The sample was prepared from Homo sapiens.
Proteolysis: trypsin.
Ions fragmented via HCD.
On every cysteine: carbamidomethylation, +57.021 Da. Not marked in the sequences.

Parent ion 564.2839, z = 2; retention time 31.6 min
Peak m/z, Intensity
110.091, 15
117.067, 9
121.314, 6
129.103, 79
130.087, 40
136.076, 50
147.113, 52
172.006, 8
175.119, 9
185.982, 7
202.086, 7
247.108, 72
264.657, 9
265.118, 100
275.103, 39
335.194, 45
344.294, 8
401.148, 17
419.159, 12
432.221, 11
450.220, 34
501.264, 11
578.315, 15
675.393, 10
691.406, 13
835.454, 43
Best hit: EYGSLKDSTK, almost certain, 99%
Calculated mass: 1126.5506 Da | Precursor error: +2.3 ppm | Share of listed intensity explained: 73% | Backbone bonds with an ion: 6 of 9 | From protein: Secretogranin-3 (SCG3, Q8WXD2) | Taxon: Homo sapiens | Precursor neutral mass: 1126.553 Da | Residues the ladder does not order: E1-Y2, G3-S4, S8-T9
Assignments:
* 129.10 = y1-H2O
* 130.09 = y1-NH3
* 136.08 = Y immonium
* 147.11 = y1
* 265.12 = a2
* 275.10 = b2-H2O
* 335.19 = y3
* 419.16 = b4-H2O
* 450.22 = y4
* 578.32 = y5
* 691.41 = y6
* 835.45 = y8